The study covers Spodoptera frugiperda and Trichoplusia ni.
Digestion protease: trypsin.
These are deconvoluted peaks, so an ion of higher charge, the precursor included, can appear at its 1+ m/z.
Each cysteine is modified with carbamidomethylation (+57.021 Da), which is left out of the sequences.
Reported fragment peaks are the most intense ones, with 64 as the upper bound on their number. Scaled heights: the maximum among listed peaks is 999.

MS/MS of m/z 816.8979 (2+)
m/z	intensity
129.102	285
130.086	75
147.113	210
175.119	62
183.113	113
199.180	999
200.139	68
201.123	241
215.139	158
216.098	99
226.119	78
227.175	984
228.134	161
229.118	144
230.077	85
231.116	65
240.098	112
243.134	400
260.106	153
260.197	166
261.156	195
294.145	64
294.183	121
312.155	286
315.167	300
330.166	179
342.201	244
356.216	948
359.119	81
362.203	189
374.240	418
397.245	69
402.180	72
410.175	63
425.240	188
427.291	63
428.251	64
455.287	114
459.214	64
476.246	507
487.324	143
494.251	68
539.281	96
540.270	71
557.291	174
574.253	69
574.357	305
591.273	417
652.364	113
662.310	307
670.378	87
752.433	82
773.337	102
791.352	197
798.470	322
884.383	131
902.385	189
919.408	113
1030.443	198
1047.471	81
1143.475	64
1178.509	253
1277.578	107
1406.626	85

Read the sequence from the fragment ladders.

Converting the precursor at m/z 816.8979 (2+) to neutral mass gives 1631.781 Da.

y series, C-terminal residue first, counted from water plus a proton (19.018):
y1 147.113: +128.095 = K
y2 261.156: +114.043 = N
y3 362.203: +101.047 = T
y4 476.246: +114.043 = N
y5 591.273: +115.027 = tentatively D
y6 662.310: +71.037 = A
y7 791.352: +129.042 = E
y8 919.408: +128.056 = Q
y9 1047.471: +128.063 = Q
y10 1178.509: +131.038 = M
y11 1277.578: +99.069 = V
y12 1406.626: +129.048 = E
Step from the final y ion to the whole peptide (MH+): 226.16 = tentatively L/I + L/I

The b series is read from the N-terminus and starts from a proton (1.007):
b2 227.175: +226.168 = tentatively L/I + L/I
b3 356.216: +129.041 = E
b4 455.287: +99.071 = V

What the steps support is <gap 226.168>EVMQQEA<gap 115.027>NTNK; they leave the rest open.

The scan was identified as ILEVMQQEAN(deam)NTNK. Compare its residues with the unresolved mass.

IL accounts for the 226.168 gap (calc. 226.168).
N(deam) accounts for the 115.027 gap (calc. 115.027).
Calculated mass 1631.782 Da; observed 1631.781 Da.

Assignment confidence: 95%
Next best: ILEVMQQEANN(deam)TNK, 5%
Explained peaks (first sequence):
| m/z | ion |
|---|---|
| 199.180 | a2 |
| 227.175 | b2 |
| 356.216 | b3 |
| 476.246 | y4 |
| 591.273 | y5 |
| 243.134 | internal LE |
| 662.310 | y6 |
| 129.102 | y1-H2O |
| 1178.509 | y10 |
| 342.201 | internal LEV |
| 201.123 | internal EV-CO |
| 147.113 | y1 |
| 1030.443 | y9-NH3 |
| 791.352 | y7 |
| 261.156 | y2 |
| 362.203 | y3 |
| 902.385 | y8-NH3 |
| 215.139 | internal LE-CO |
| 260.106 | internal MQ |
| 229.118 | internal EV |
| 455.287 | b4 |
| 919.408 | y8 |
| 1277.578 | y11 |
| 773.337 | y7-H2O |
| 216.098 | internal NT |
| 230.077 | internal N(deam)N |
| 1406.626 | y12 |
| 1047.471 | y9 |
| 130.086 | y1-NH3 |
| 231.116 | internal VM |
| 427.291 | a4 |